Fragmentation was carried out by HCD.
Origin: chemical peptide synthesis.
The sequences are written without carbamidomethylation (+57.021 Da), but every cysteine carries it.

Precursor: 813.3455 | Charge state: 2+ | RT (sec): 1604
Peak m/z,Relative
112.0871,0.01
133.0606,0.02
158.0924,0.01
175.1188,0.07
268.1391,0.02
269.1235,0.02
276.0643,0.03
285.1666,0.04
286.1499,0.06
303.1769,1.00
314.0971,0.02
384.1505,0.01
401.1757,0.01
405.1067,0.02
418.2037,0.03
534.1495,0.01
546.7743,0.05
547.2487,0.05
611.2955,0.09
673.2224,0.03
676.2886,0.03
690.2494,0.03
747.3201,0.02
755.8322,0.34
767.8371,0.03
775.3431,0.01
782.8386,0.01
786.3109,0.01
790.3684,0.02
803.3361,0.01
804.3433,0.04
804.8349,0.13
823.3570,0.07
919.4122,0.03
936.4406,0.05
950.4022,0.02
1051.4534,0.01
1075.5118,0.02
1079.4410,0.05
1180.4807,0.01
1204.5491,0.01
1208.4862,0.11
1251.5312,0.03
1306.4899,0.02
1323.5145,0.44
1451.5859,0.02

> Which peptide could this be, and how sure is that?
DCEERIFEEDQR
ID confidence: 99%
Lower-ranked matches: none

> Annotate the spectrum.
112.0871 = immonium R-NH3; 158.0924 = y1-NH3+; 175.1188 = y1+; 276.0643 = b2+; 285.1666 = y2-H2O+; 286.1499 = y2-NH3+; 303.1769 = y2+; 401.1757 = y3-NH3+; 405.1067 = b3+; 418.2037 = y3+; 534.1495 = b4+; 546.7743 = y8++; 547.2487 = y4+; 611.2955 = y9++; 673.2224 = b5-NH3+; 676.2886 = y5+; 690.2494 = b5+; 747.3201 = y11-NH3++; 755.8322 = y11++; 775.3431 = a6+; 786.3109 = b6-NH3+; 803.3361 = b6+; 804.3433 = precursor-H2O++; 804.8349 = precursor-NH3++; 823.3570 = y6+; 919.4122 = y7-NH3+; 936.4406 = y7+; 950.4022 = b7+; 1051.4534 = a8+; 1075.5118 = y8-NH3+; 1079.4410 = b8+; 1204.5491 = y9-NH3+; 1208.4862 = b9+; 1306.4899 = b10-NH3+; 1323.5145 = b10+

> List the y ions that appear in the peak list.
y1, y2, y3, y4, y5, y6, y7, y8, y9 and y11.

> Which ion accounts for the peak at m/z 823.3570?
What appears at m/z 823.3570 is y6+, namely the last 6 residues (FEEDQR), charge 1+.